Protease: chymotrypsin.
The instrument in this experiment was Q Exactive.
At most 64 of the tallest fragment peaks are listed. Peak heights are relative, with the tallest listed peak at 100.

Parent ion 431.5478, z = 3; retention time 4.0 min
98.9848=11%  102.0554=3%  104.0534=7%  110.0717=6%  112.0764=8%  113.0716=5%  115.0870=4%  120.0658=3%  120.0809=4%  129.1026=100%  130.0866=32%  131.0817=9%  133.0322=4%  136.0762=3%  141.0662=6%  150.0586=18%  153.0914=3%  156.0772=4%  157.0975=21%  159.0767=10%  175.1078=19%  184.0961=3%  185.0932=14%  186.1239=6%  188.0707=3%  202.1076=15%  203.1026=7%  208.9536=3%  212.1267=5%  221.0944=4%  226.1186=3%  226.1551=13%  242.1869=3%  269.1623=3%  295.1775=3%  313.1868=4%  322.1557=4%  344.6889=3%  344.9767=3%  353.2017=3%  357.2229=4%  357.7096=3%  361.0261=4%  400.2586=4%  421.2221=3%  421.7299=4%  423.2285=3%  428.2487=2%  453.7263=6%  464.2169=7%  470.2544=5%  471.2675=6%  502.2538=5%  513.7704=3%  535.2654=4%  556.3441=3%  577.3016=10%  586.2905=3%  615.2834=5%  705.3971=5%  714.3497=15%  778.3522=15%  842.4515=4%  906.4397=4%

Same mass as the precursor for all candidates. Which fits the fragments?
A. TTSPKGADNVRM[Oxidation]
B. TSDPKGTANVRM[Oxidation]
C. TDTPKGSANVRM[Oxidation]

Result: A, TTSPKGADNVRM[Oxidation]. Matches (b and y ions) = 8 for A, 4 for B and 3 for C.

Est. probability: 99%
Fragment annotation:
322.16,y2
421.22,y3
535.27,y4
778.35,y7
906.44,y8
453.73,y8++
502.25,y9++
203.10,b2
102.06,y1-CH4SO
357.22,y3-CH4SO
471.27,y4-CH4SO
586.29,y5-CH4SO
714.35,y7-CH4SO
842.45,y8-CH4SO
421.73,y8-CH4SO++
470.25,y9-CH4SO++
185.09,b2-H2O
175.11,a2
104.05,imm. M